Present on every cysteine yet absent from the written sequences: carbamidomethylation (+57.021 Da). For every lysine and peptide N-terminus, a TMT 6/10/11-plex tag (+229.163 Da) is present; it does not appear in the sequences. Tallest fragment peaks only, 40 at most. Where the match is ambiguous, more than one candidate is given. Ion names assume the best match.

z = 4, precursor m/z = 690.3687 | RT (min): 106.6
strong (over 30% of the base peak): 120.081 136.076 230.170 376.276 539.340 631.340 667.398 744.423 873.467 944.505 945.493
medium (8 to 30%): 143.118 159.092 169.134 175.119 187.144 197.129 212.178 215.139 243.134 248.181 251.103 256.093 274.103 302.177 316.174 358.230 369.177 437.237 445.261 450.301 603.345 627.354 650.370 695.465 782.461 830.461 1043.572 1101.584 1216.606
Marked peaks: y1 +K = 376.276; y2 +Y = 539.340; y3 +Q = 667.398; y4 +Y = 830.461; y5 +D = 945.493; y7 +GV = 1101.584; y8 +D = 1216.606; b1 +Q = 358.230; b2 +S = 445.261; b3 +W = 631.340; b4 +L = 744.423; b5 +E = 873.467; b6 +A = 944.505; b7 +V = 1043.572; y3-NH3 = 650.370; a3 = 603.345; int(TI-CO) = 187.144; int(TI-H2O) = 197.129; int(TI) = 215.139; int(LE) = 243.134; int(GDT-H2O) = 256.093; int(GDT) = 274.103; imm Y = 136.076; imm W = 159.092; tag ion = 230.170
Rank 1: QSWLEAVGDTIIDGVDYQYK
Reliability: 99%
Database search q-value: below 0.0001; Stretches of unproven order: G8-I12, G14-V15

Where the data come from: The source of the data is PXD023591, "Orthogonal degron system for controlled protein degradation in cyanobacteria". This sample is of Synechococcus elongatus PCC 7942 = FACHB-805 origin. The sample: strain: PCC 7942; method: TMT labelling, nanoLC-MS/MS Q Exactive HF-X, HCD DDA; mixed conditions: uninduced, 2 h induced, 4 h induced degron system (3 replicates each). Digest: trypsin.